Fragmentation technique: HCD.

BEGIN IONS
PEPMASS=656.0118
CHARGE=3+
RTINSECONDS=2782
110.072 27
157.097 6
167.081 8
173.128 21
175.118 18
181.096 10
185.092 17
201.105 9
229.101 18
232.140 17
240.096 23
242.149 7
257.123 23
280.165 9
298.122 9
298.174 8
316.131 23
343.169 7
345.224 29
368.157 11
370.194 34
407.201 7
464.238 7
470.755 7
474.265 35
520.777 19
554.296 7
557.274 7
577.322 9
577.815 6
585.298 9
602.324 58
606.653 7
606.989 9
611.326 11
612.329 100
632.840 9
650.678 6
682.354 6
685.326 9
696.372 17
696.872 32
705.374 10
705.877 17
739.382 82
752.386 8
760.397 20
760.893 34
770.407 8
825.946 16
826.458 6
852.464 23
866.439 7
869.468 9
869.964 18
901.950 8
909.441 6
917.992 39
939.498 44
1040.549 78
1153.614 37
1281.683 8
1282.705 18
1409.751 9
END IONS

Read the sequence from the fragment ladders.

For the precursor at m/z 656.0118 in charge state 3+, the neutral mass is 1965.014 Da.

Here is the y series, read from the C-terminus and starting from water plus a proton (19.018):
y1 175.118: +156.100 = R
y2 232.140: +57.022 = G
y3 345.224: +113.084 = L/I
y4 474.265: +129.041 = E
y5 602.324: +128.059 = Q
y6 739.382: +137.058 = H
y7 852.464: +113.082 = L/I
y8 939.498: +87.034 = S
y9 1040.549: +101.051 = T
y10 1153.614: +113.065 = L/I
y11 1281.683: +128.069 = Q
y12 1409.751: +128.068 = Q
The gap from the last y ion to the whole peptide (MH+) is 556.27, which corresponds to an open gap

b ladder, starting at 1.007 for a proton, read from the N-terminus:
b2 229.101: +228.094 = possibly D + L/I, or E + V, or M + P, or N + N (order not shown)
b3 316.131: +87.030 = S
b5 557.274: +241.143 = possibly L/I + Q (order not shown)
b6 685.326: +128.052 = Q

The steps fix [228.094 Da]S[241.143 Da]QQLTSLHQELGR, where a mass stands for residues that they leave open. Read L as L or I.

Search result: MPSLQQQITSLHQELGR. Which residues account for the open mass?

The gap of 228.094 is MP, calculated 228.093.
The gap of 241.143 is LQ, calculated 241.143.
Peptide mass: 1965.010 Da (calculated).

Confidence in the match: near certain, 99%
Fragment assignments: y_16+++ at 612.33 | y_6+ at 739.38 | y_9+ at 1040.55 | y_5+ at 602.32 | y_8+ at 939.50 | y_16++ at 917.99 | y_10+ at 1153.61 | y_4+ at 474.27 | y_13-NH3++ at 760.89 | y_6++ at 370.19 | y_12-NH3++ at 696.87 | y_3+ at 345.22 | imm H at 110.07 | b_3+ at 316.13 | internal QQ at 257.12 | y_7+ at 852.46 | y_13-H2O++ at 760.40 | y_9++ at 520.78 | b_2+ at 229.10 | y_15++ M+1 at 869.96 | y_1+ at 175.12 | internal PS at 185.09 | y_2+ at 232.14 | y_12-H2O++ at 696.37 | y_14++ at 825.95 | y_12++ at 705.37 | y_11-NH3++ at 632.84 | y_10++ at 577.32 | a_2+ at 201.11 | y_15++ at 869.47 | b_3-H2O+ at 298.12 | y_5-NH3+ at 585.30 | y_12+ at 1409.75 | b_6+ at 685.33 | internal PSL-H2O at 280.17 | internal PSL at 298.17 | internal PS-H2O at 167.08 | y_11+ at 1281.68 | internal LQ at 242.15 | b_5+ at 557.27 | internal PSLQQQ at 682.35 | b_8-NH3+ at 909.44 | internal PS-CO at 157.10